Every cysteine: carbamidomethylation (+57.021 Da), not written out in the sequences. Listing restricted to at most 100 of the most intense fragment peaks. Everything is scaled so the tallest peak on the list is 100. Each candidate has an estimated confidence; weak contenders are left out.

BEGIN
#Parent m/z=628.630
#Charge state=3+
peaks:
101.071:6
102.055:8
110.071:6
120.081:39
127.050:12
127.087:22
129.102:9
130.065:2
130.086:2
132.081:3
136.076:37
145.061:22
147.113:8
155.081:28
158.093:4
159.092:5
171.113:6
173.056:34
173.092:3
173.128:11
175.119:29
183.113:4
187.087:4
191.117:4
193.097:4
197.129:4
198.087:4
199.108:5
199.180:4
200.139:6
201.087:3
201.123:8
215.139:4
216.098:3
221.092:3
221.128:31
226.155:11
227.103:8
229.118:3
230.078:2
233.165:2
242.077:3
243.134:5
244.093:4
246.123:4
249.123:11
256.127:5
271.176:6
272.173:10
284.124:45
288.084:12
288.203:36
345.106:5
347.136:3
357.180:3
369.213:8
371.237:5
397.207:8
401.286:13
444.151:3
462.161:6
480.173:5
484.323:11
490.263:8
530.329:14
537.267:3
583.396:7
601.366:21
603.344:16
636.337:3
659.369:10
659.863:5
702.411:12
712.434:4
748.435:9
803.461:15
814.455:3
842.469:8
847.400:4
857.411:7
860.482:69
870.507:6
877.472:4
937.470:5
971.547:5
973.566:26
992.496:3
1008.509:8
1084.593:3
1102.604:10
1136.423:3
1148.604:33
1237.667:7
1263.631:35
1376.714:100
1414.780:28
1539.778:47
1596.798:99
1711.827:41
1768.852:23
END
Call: N[Deamidated]GDGYIDRDEFAEIIR
Probability correct: 95%
Calculated monoisotopic mass: 1882.8697 Da
Intensity explained: 53%
Bond coverage: 15 of 15
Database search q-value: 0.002
Protein: Troponin C, skeletal muscle (tnnc2.2, Q9I8U8)
Position in protein: 106-121
Species: Danio rerio
Order taken from the database: none
Annotated peaks: 102.06 [imm(E)], 120.08 [imm(F)], 136.08 [imm(Y)], 145.06 [a2], 158.09 [y1-NH3], 173.06 [b2], 173.09 [int. AE-CO], 175.12 [y1], 193.10 [int. GY-CO], 201.09 [int. AE], 201.12 [int. ID-CO], 215.14 [int. EI-CO], 221.09 [int. GY], 229.12 [int. ID], 230.08 [int. GDG], 243.13 [int. EI], 271.18 [y2-NH3], 288.08 [b3], 288.20 [y2], 345.11 [b4], 401.29 [y3], 530.33 [y4], 601.37 [y5], 748.44 [y6], 877.47 [y7], 992.50 [y8], 1148.60 [y9], 1263.63 [y10], 1376.71 [y11], 1539.78 [y12], 1596.80 [y13], 1711.83 [y14], 1768.85 [y15]

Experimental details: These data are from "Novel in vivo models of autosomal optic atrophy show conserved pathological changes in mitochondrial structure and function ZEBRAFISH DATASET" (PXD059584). The biological source of the sample is Danio rerio. Conditions of this sample: material: larval heads. The peptides come from proteins digested with trypsin. Spectra from Q Exactive. Fragments with a clear isotope pattern were recalculated as singly charged ions.